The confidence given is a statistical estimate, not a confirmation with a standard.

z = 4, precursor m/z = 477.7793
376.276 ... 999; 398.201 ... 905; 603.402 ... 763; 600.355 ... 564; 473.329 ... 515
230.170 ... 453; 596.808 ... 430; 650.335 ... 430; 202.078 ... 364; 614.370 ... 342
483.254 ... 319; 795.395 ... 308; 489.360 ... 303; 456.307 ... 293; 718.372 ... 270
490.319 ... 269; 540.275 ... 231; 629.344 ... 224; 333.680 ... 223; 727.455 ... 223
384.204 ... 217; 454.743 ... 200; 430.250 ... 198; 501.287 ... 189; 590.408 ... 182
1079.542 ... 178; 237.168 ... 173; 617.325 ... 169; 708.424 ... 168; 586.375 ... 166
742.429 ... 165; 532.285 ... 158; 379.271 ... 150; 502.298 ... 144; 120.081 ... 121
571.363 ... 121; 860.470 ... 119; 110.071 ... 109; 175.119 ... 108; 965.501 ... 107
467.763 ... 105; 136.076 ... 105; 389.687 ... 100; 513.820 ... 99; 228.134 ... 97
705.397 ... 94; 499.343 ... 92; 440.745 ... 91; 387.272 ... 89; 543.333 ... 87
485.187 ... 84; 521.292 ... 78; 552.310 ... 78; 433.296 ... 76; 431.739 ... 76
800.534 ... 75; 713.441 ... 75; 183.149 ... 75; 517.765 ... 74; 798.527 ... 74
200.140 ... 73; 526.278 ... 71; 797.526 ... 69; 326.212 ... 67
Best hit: (tmt)-HANNEIGNIINLK(tmt) (high)
Mods: a TMT 6/10/11-plex tag on the N-terminus and a TMT 6/10/11-plex tag on K13 | Calculated monoisotopic mass: 1907.0994 Da | Precursor error: -5.9 ppm | Intensity explained: 40% | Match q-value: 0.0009 | Residues whose order the peaks leave open: H1-N3
Fragment matches: imm(H) at 110.071, tag ion at 230.170, b4++ at 333.680, y1 at 376.276, b5-NH3++ at 389.687, b5++ at 398.201, b6++ at 454.743, b7++ at 483.254, y2 at 489.360, b8++ at 540.275, b3 at 552.310, y3-NH3 at 586.375, y3 at 603.402, b5 at 795.395, b7 at 965.501, b8 at 1079.542

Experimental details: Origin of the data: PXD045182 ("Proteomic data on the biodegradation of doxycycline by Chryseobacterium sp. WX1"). Species sampled: Chryseobacterium sp. P567. Recorded for this sample: strain: WX1; material: cells; time: 24 h; medium: doxycycline degradation medium. Proteins were subjected to digestion with trypsin. The measurements used Orbitrap Exploris 480 as the mass spectrometer and HCD for fragmentation.